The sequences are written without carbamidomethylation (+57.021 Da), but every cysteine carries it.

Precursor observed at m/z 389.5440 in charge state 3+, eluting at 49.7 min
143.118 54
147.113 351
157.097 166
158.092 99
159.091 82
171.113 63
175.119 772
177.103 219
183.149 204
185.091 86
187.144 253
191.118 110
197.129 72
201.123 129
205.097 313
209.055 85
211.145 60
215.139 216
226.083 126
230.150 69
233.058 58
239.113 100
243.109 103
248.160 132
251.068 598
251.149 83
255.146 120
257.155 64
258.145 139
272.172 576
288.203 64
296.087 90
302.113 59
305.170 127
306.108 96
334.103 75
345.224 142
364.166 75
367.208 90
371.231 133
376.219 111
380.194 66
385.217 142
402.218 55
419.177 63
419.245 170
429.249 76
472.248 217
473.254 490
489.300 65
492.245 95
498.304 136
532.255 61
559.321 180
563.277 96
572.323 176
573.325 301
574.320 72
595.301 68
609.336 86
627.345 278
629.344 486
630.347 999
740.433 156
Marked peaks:
m/z 147.113: y1 +K
m/z 248.160: y2 +T
m/z 385.217: y3 +H
m/z 498.304: y4 +L
m/z 627.345: y5 +E
m/z 740.433: y6 +I
m/z 419.245: y7++ +P
m/z 243.109: b2 +NQ
m/z 230.150: y2-H2O
m/z 367.208: y3-H2O
m/z 609.336: y5-H2O
m/z 305.170: y5-H2O++
m/z 226.083: b2-NH3
Matches:
1. NQSPIELHTK | 0.99
PTMs: none
Theoretical neutral mass: 1165.6091 Da
Intensity explained: 18%
Bonds covered: 8 of 9
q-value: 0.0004
Organism: Rattus norvegicus
Cleavage: one end was not made by the enzyme

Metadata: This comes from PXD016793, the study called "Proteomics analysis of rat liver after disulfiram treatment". Organism: Rattus norvegicus. Conditions of this sample: strain: Sprague-Dawley; material: liver; treatment: none (standard diet alone); dose: 0 mg/kg body weight; medium: standard diet; time: 12 weeks. The digest was prepared with trypsin. Acquisition details: instrument Q Exactive, fragmentation HCD.